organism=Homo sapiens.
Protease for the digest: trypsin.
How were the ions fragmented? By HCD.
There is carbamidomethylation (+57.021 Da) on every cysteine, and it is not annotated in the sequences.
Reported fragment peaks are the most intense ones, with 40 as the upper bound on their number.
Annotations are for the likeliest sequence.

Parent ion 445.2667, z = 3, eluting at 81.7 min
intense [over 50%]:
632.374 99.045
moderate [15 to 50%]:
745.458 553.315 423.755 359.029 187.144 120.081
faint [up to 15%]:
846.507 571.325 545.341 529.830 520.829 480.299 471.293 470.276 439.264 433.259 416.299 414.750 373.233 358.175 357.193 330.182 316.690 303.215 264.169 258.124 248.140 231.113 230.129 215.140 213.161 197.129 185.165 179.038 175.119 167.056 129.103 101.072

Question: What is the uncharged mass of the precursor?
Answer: (m/z − 1.00728) × 3 = 1332.778 Da.

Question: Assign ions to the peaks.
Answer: {"101.07": "a1", "120.08": "imm(F)", "175.12": "y1", "185.17": "int VL-28", "187.14": "int LT-28", "197.13": "int LT-18", "213.16": "int VL", "215.14": "int LT", "248.14": "a2", "258.12": "b2-18", "264.17": "y4-18(2+)", "303.22": "y2", "316.69": "y5(2+)", "357.19": "b3-18", "358.18": "b3-17", "373.23": "y6(2+)", "414.75": "y7-18(2+)", "416.30": "y3", "423.76": "y7(2+)", "439.26": "precursor-18(3+)", "470.28": "b4-18", "471.29": "y8-18(2+)", "480.30": "y8(2+)", "520.83": "y9-18(2+)", "529.83": "y9(2+)", "545.34": "y4", "571.33": "b5-18", "632.37": "y5", "745.46": "y6", "846.51": "y7"}

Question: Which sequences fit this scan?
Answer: QFVLTLSELKR, probability 99%

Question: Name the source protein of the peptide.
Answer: DNA-directed RNA polymerase III subunit RPC5 (POLR3E, Q9NVU0), residues 573 to 583.